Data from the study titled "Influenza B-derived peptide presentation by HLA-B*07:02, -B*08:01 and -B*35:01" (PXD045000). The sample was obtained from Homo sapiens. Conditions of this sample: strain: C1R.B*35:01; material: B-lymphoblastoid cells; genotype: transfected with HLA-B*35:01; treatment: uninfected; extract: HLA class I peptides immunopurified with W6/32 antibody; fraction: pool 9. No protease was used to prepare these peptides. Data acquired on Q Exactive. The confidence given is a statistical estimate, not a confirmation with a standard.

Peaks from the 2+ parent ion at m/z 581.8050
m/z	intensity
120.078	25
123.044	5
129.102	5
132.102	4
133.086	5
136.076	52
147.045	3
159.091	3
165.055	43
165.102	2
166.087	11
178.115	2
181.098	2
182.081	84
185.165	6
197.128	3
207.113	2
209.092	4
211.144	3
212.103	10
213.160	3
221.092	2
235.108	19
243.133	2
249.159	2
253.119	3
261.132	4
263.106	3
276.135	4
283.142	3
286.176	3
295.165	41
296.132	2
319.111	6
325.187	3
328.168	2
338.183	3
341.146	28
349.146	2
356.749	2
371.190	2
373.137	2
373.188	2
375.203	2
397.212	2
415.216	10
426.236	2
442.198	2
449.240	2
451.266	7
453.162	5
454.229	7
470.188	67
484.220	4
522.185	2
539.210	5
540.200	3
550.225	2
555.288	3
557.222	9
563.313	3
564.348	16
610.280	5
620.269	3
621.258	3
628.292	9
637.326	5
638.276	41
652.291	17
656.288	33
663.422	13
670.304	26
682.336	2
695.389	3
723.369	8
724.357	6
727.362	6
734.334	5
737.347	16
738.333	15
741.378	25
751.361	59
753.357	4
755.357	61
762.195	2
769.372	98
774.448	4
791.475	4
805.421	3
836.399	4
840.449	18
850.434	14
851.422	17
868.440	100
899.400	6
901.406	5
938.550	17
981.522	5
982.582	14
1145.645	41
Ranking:
* IPNEESVVIY - 99%
Share of listed intensity explained: 58% | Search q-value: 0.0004 | Measured neutral mass: 1161.595 Da
What each peak is:
182.081,y1
295.165,y2
211.144,b2
325.187,b3
454.229,b4
670.304,b6
769.372,b7
868.440,b8
981.522,b9
652.291,b6-H2O
751.361,b7-H2O
850.434,b8-H2O
851.422,b8-NH3
426.236,a4
741.378,a7
840.449,a8
185.165,VI-CO internal
212.103,PN internal
213.160,VI internal
286.176,SVV internal
341.146,PNE internal
373.137,NEE internal
415.216,ESVV internal
470.188,PNEE internal
557.222,PNEES internal
656.288,PNEESV internal
136.076,immonium Y